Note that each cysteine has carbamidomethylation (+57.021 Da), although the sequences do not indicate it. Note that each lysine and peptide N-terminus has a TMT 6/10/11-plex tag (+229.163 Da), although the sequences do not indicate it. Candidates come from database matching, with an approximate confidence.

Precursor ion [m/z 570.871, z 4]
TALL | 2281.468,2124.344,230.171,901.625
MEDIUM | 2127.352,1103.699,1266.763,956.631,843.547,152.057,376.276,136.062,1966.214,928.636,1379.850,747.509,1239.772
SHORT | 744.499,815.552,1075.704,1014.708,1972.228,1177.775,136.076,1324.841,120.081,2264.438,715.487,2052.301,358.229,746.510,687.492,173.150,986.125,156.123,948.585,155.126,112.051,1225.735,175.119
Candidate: QKQLFYLPAKK
Confidence in the match: high, 99%
PTMs: only the fixed ones | Calculated monoisotopic mass: 2279.4541 Da | Share of listed intensity explained: 48% | Bonds covered: 8 of 10 | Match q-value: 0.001 | Organism: Homo sapiens | Precursor neutral mass: 2279.455 Da | Residues the ladder does not order: P8-K10
Explained peaks: 376.276 -> y1, 901.625 -> y4, 1014.708 -> y5, 1177.775 -> y6, 1324.841 -> y7, 358.229 -> b1, 715.487 -> b2, 843.547 -> b3, 956.631 -> b4, 1103.699 -> b5, 1266.763 -> b6, 1379.850 -> b7, 687.492 -> a2, 815.552 -> a3, 928.636 -> a4, 1075.704 -> a5, 120.081 -> imm(F), 136.076 -> imm(Y), 230.171 -> whole tag

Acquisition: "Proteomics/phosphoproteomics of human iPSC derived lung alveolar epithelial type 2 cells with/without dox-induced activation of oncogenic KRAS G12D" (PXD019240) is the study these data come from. Material from Homo sapiens was analysed. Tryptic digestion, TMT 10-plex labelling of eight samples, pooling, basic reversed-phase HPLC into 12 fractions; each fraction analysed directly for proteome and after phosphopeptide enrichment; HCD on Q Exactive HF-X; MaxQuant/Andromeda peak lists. The sample: strain: iPSC line with NKX2-1 GFP and SFTPC tdTomato reporters; material: iPSC-derived alveolar epithelial type 2 cells; genotype: doxycycline-inducible KRAS G12D in AAVS1; extract: phosphopeptide enrichment; tmt mix: doxycycline vs vehicle. The proteins underwent trypsin digestion. Instrument for these spectra: Q Exactive HF-X. Where isotope peaks gave a fragment's charge, it was converted to its singly charged m/z.